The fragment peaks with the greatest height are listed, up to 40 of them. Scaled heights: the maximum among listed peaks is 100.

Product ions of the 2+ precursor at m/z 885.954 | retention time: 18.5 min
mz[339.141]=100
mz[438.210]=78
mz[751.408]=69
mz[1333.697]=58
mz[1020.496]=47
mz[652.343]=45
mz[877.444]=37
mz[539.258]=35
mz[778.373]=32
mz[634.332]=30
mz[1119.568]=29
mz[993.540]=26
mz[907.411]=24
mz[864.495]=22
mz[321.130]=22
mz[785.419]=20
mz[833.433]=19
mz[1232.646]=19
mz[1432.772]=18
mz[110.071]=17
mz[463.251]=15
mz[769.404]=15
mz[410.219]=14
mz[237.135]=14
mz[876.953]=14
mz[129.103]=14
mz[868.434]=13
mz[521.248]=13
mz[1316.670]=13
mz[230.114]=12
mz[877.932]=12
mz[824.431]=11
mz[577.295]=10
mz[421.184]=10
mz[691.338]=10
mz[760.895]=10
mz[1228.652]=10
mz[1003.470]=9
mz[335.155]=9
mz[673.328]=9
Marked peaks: 110.071 immonium H, 230.114 int. TQ, 237.135 int. HV, 321.130 b3-H2O, 335.155 y3, 339.141 b3, 421.184 b4-NH3, 438.210 b4, 463.251 y4, 521.248 b5-H2O, 539.258 b5, 577.295 y5, 634.332 b6-H2O, 652.343 b6, 673.328 y6-H2O, 691.338 y6, 751.408 b7, 760.895 b14-NH3^2, 769.404 b14^2, 778.373 y7, 785.419 y14^2, 824.431 b15-H2O^2, 833.433 b15^2, 864.495 b8, 876.953 prec-H2O^2, 877.444 prec-NH3^2, 907.411 y8, 993.540 b9, 1003.470 y9-NH3, 1020.496 y9, 1119.568 y10, 1232.646 y11, 1316.670 y12-NH3, 1333.697 y12, 1432.772 y13
Best match: SNHVTLVLESNNKTQS (confidence 99%)
Intensity explained: 94%; Bond coverage: 14 of 15; Precursor neutral mass: 1769.893 Da; Residues the ladder does not order: S1-N2

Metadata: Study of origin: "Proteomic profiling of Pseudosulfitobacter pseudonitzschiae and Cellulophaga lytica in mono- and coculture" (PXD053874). Organisms in this study: Cellulophaga lytica and Pseudosulfitobacter pseudonitzschiae. Sample conditions: material: cells from agar colonies; medium: RMAR agar (1.2% agar). The digest was prepared with trypsin. Setup: Orbitrap Exploris 480, HCD.